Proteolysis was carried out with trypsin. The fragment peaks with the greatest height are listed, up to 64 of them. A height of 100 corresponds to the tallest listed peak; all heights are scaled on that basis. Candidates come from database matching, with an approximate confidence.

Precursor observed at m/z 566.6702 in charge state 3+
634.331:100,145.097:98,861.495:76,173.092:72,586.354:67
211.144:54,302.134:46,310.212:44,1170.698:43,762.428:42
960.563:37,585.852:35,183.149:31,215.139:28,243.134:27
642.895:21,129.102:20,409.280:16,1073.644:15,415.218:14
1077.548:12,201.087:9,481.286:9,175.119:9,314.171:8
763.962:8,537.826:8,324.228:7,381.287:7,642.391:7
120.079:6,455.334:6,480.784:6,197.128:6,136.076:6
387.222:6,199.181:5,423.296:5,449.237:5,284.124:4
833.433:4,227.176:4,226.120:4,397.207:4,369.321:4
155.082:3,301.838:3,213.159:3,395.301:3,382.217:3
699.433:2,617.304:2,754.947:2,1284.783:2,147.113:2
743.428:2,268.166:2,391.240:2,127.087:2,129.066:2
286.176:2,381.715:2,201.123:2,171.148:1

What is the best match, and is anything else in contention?
1) TAEILPLVVKPQYAR (near certain, 99%)

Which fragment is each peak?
{"175.119": "y1", "634.331": "y5", "762.428": "y6", "381.715": "y6^2", "861.495": "y7", "960.563": "y8", "480.784": "y8^2", "1073.644": "y9", "1170.698": "y10", "585.852": "y10^2", "642.391": "y11^2", "173.092": "b2", "302.134": "b3", "415.218": "b4", "617.304": "y5-NH3", "754.947": "y13-NH3^2", "155.082": "b2-H2O", "284.124": "b3-H2O", "397.207": "b4-H2O", "145.097": "a2", "387.222": "a4", "183.149": "int. LP-CO", "199.181": "int. IL-CO", "201.087": "int. AE", "211.144": "int. LP", "213.159": "int. LV", "215.139": "int. EI-CO", "226.120": "int. PQ", "227.176": "int. IL", "243.134": "int. EI", "310.212": "int. PLV", "314.171": "int. AEI", "324.228": "int. ILP", "409.280": "int. PLVV", "423.296": "int. LPLV", "136.076": "Imm-Y"}

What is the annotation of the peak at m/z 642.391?
m/z 642.391 is identified as y11^2, representing the last 11 residues (LPLVVKPQYAR), charge 2+.

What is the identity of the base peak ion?
Peak at m/z 634.331, assigned y5: the last 5 residues (PQYAR), charge 1+.

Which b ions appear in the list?
b2, b3 and b4.

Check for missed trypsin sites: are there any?
None were missed.